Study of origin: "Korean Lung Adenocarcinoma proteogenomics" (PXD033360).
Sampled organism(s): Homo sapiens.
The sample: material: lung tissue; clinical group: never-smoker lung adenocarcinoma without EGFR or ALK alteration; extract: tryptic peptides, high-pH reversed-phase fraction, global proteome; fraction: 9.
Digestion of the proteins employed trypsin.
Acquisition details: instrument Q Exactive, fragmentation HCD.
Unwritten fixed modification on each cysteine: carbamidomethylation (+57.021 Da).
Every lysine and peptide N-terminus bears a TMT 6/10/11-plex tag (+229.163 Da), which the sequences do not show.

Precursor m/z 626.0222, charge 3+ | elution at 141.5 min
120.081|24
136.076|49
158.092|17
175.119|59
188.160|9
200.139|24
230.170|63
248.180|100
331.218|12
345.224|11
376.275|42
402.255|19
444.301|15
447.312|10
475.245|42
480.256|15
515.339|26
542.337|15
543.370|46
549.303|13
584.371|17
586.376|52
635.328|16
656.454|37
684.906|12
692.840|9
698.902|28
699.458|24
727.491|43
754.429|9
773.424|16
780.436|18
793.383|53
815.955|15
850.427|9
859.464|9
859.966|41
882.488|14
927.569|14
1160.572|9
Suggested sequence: TALALLDRPSEYAAR 99%
PTMs: only the fixed ones; Elemental formula: C80[13C]4H139N22[15N]O25; Precursor mass error: +1.6 ppm; Share of listed intensity explained: 52%; Cleavages seen: 11 of 14; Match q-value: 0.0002; Organism: Homo sapiens; Measured neutral mass: 1875.045 Da
Peaks accounted for:
175.119: y1
480.256: y4
793.383: y7
475.245: y8²⁺
773.424: y14²⁺
331.218: b1
402.255: b2
515.339: b3
586.376: b4
699.458: b5
927.569: b7
542.337: b8²⁺
698.902: b11²⁺
780.436: b12²⁺
815.955: b13²⁺
158.092: y1-NH3
1160.572: y10-NH3
136.076: Y immonium
230.170: intact tag